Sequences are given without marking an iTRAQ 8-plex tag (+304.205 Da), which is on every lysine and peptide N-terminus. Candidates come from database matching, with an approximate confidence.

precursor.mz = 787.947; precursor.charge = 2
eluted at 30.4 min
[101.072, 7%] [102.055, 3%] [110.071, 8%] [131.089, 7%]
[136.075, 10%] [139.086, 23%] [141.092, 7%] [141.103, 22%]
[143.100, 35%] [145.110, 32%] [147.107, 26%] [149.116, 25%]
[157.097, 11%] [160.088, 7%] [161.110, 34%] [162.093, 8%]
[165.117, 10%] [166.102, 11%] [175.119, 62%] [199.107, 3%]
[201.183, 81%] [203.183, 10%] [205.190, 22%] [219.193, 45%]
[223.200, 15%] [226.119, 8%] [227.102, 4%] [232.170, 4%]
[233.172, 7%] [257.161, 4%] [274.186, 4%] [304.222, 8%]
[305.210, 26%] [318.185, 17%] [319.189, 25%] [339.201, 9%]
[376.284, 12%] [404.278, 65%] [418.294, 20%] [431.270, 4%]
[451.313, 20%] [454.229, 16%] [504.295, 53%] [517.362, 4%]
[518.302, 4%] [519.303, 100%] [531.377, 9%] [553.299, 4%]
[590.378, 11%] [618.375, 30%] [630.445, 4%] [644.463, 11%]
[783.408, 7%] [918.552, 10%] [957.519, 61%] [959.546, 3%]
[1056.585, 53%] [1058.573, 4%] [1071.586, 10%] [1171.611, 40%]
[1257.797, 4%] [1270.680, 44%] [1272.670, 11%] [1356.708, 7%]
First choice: VDVPLQDVMVR
Conf.: 99%
Not ruled out: none found
Chemical formula: C62[13C]7H119N18[15N]O20S
Interpreted peaks:
[101.072, 7%](imm Q) [102.055, 3%](?) [110.071, 8%](?) [131.089, 7%](?)
[136.075, 10%](?) [139.086, 23%](?) [141.092, 7%](?) [141.103, 22%](?)
[143.100, 35%](?) [145.110, 32%](?) [147.107, 26%](?) [149.116, 25%](?)
[157.097, 11%](?) [160.088, 7%](?) [161.110, 34%](?) [162.093, 8%](?)
[165.117, 10%](?) [166.102, 11%](?) [175.119, 62%](y1+) [199.107, 3%](?)
[201.183, 81%](?) [203.183, 10%](?) [205.190, 22%](?) [219.193, 45%](?)
[223.200, 15%](?) [226.119, 8%](?) [227.102, 4%](?) [232.170, 4%](?)
[233.172, 7%](?) [257.161, 4%](y2-NH3+) [274.186, 4%](y2+) [304.222, 8%](?)
[305.210, 26%](cleaved tag) [318.185, 17%](?) [319.189, 25%](?) [339.201, 9%](PLQ internal)
[376.284, 12%](a1+) [404.278, 65%](b1+) [418.294, 20%](?) [431.270, 4%](?)
[451.313, 20%](?) [454.229, 16%](PLQD internal) [504.295, 53%](y4+) [517.362, 4%](?)
[518.302, 4%](?) [519.303, 100%](b2+) [531.377, 9%](?) [553.299, 4%](PLQDV internal)
[590.378, 11%](a3+) [618.375, 30%](b3+) [630.445, 4%](?) [644.463, 11%](?)
[783.408, 7%](?) [918.552, 10%](?) [957.519, 61%](y8+) [959.546, 3%](?)
[1056.585, 53%](y9+) [1058.573, 4%](?) [1071.586, 10%](b7+) [1171.611, 40%](y10+)
[1257.797, 4%](?) [1270.680, 44%](?) [1272.670, 11%](?) [1356.708, 7%](?)

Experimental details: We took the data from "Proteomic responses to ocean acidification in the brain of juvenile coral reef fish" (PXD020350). In terms of species, the sample is from Acanthochromis polyacanthus. Sample conditions: material: whole brain; time: juvenile, 5 weeks old; extract: protein, tryptic peptides, SCX fractionated; mixed channels: control and elevated CO2 (short-term, long-term, inter-generational) for sensitive and tolerant parental phenotypes. Proteolysis was carried out with trypsin. MS instrument: Q Exactive HF.